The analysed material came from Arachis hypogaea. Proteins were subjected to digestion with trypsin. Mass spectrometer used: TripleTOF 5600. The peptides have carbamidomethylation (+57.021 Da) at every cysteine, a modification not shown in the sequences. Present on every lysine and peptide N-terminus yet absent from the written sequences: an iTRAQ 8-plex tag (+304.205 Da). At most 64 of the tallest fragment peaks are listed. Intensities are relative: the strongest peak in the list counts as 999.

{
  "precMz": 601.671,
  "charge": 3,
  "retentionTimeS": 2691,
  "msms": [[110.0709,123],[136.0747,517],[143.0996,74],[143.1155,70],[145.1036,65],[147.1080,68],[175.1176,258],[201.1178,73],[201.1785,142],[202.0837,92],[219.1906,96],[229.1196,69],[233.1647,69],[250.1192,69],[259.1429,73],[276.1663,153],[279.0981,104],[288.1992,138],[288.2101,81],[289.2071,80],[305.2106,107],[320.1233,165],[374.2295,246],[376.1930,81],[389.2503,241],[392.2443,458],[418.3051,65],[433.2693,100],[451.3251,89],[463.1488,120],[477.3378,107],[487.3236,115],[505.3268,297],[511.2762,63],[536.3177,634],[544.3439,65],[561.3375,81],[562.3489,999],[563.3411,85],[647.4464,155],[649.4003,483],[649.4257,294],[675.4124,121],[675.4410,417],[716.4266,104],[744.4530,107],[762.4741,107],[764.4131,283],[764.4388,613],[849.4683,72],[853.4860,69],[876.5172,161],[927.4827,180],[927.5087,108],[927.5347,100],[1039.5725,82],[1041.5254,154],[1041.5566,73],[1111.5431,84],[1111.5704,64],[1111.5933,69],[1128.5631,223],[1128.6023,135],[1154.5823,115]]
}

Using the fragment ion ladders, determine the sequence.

The precursor ion (m/z 601.671, charge 3+) has a neutral mass of 1801.991 Da.

The y ions, taken from the C-terminus, build up from water plus a proton (19.018):
y1 175.1176: +156.0998 = R
y2 276.1663: +101.0487 = T
y3 389.2503: +113.0840 = L/I
y4 536.3177: +147.0674 = F
y5 649.4003: +113.0826 = L/I
y6 764.4388: +115.0385 = D
y7 927.4827: +163.0439 = Y
y8 1041.5254: +114.0427 = N
y9 1128.5631: +87.0377 = S
Step from the last y ion to MH+: 674.44 = an unread stretch

b ladder (N-terminus first), start = proton (1.007):
b1 392.2443: +391.2370 = S with the terminal +304.21
b2 505.3268: +113.0825 = L/I
b3 562.3489: +57.0221 = G
b4 675.4410: +113.0921 = L/I
b5 762.4741: +87.0331 = S
b6 876.5172: +114.0431 = N
b7 1039.5725: +163.0553 = Y
b8 1154.5823: +115.0098 = D

Spectrum assigned to SIGISNYDIFLTR (calc. 1801.988 Da). The ladders do not distinguish L from I.

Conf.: almost certain, 99%
What each peak is: 562.3489: b3; 536.3177: y4; 764.4388: y6; 136.0747: imm Y; 649.4003: y5; 392.2443: b1; 675.4410: b4; 505.3268: b2; 175.1176: y1; 389.2503: y3; 1128.5631: y9; 927.4827: y7; 876.5172: b6; 1041.5254: y8; 276.1663: y2; 487.3236: b2-H2O; 1154.5823: b8; 305.2106: tag ion; 744.4530: b5-H2O; 477.3378: a2; 762.4741: b5; 279.0981: internal YD; 202.0837: internal SN; 1111.5431: y9-NH3; 1039.5725: b7; 259.1429: y2-NH3; 229.1196: internal DI; 544.3439: b3-H2O